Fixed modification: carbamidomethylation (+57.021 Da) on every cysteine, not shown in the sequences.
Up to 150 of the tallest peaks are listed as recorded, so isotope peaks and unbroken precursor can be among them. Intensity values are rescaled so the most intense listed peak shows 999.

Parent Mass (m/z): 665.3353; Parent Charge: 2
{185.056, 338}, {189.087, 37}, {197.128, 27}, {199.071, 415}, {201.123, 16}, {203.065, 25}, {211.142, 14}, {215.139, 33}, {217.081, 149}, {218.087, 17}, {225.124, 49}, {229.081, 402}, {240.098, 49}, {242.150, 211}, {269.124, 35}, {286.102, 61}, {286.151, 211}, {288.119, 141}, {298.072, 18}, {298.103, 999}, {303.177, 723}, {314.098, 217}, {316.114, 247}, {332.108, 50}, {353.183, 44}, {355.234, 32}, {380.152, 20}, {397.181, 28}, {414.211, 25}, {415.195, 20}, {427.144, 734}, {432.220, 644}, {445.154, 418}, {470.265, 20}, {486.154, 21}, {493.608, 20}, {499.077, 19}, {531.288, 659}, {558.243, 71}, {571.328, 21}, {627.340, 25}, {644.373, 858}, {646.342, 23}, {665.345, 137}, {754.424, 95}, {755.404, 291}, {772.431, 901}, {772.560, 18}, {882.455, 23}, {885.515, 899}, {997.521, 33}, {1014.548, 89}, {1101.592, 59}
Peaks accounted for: y2 = 303.177, y3 = 432.220, y4 = 531.288, y5 = 644.373, y6 = 772.431, y7 = 885.515, y8 = 1014.548, y9 = 1101.592, b2 = 229.081, b3 = 316.114, b4 = 445.154, b5 = 558.243, y2-NH3 = 286.151, y3-H2O = 414.211, y3-NH3 = 415.195, y5-NH3 = 627.340, y6-H2O = 754.424, y6-NH3 = 755.404, b3-H2O = 298.103, b4-H2O = 427.144, a3 = 288.119, int. DS-H2O = 185.056, int. SE-CO = 189.087, int. SE-H2O = 199.071, int. DS = 203.065, int. SE = 217.081, int. LQ = 242.150, int. DSE-H2O = 314.098, int. DSE = 332.108, int. LQL = 355.234, int. SE isotope = 218.087
Proposed peptide: [Acetyl]-ADSELQLVEQR
Posterior probability: 99%
Precursor error: -0.9 ppm | Explained intensity: 93% | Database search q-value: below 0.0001 | From protein: Adenine phosphoribosyltransferase (APRT, P07741) | Organism: Homo sapiens | Measured neutral mass: 1328.656 Da | Residues whose order the peaks leave open: A1-D2, Q10-R11

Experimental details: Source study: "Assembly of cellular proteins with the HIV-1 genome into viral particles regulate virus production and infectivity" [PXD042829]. Material from Homo sapiens was analysed. Experimental condition: strain: SupT1; material: whole-cell lysate; dataset: whole-cell proteome. The peptides result from digestion with trypsin. The instrument used was Q Exactive. The peak lists were processed by MaxQuant, which moves fragments of known charge to their 1+ m/z.